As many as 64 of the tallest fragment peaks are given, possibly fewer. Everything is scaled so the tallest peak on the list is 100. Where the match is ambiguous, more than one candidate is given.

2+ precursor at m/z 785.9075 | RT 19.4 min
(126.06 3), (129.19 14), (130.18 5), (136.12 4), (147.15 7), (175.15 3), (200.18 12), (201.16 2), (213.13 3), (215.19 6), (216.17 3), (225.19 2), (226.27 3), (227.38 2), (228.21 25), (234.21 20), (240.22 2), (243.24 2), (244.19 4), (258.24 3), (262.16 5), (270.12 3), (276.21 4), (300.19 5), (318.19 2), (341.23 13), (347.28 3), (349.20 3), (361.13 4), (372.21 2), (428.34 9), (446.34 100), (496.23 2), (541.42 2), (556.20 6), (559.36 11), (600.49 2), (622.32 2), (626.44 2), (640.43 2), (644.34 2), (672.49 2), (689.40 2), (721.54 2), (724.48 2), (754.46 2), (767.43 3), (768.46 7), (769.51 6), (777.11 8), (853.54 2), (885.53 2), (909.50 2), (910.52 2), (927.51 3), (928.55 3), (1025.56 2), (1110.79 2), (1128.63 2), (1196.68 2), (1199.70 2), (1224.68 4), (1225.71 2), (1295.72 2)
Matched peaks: y_1 +K (147.15), y_2 +E (276.21), y_3 +A (347.28), y_6 +PAE (644.34), y_11 (1199.70), b_2 +EL (243.24), b_3 +E (372.21), b_8 (927.51), b_11 +PAE (1224.68), b_12 +A (1295.72), y_1-H2O (129.19), y_2-H2O (258.24), y_7-H2O (754.46), b_2-H2O (225.19), b_8-H2O (909.50), a_2 (215.19), a_11 (1196.68), precursor-H2O²⁺ (777.11), b_11+i (1225.71)
Candidate peptides: {"ELEATVRQPAEAEK": "99%"}
PTMs: none
Molecular formula: C66H111N19O25
Calculated mass: 1569.7999 Da
From protein: Band 7 domain-containing protein (A0A913XN71)
Protein positions: 280-293
Species: Exaiptasia diaphana
Observed mass: 1569.800 Da
Residues the ladder does not order: E1-L2, A4-Q8, P9-E11

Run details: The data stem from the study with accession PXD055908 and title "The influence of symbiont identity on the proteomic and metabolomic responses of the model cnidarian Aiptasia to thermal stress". Sample: Exaiptasia diaphana. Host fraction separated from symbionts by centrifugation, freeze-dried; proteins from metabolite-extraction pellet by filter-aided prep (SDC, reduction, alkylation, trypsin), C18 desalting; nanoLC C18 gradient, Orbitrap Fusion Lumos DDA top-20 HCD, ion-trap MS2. Conditions of this sample: material: host tissue fraction (symbionts removed). The proteins were cleaved with trypsin. Setup: Orbitrap Fusion Lumos, HCD. Expect fragment mass errors of up to 0.5 m/z.